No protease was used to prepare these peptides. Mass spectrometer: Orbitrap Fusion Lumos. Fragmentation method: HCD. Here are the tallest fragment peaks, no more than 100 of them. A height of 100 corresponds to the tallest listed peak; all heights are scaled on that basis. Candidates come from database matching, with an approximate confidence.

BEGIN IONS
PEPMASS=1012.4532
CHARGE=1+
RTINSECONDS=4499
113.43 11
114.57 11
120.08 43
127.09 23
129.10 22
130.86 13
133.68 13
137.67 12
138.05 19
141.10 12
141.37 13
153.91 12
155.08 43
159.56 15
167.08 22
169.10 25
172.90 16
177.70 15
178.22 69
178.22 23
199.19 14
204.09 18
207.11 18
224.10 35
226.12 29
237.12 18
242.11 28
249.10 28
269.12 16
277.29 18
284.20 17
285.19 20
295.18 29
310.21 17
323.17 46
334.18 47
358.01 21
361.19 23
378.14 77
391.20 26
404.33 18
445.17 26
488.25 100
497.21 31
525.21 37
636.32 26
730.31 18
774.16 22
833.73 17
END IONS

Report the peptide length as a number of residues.
9 residues in total.

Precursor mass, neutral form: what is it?
From (m/z − 1.00728) × 1 we get 1011.446 Da.

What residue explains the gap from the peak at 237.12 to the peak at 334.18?
The peaks are 97.06 apart, matching proline (P) with residue mass 97.05.

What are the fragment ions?
y2 237.12 | y3 334.18 | y4 391.20 | y5 488.25 | b2 249.10 | b3 378.14 | b4 525.21 | a4 497.21 | internal GPA 226.12 | internal PGPA 323.17 | Imm-F 120.08

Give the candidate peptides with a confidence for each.
(-17.03)-QHEFPGPAF
Certainty: confident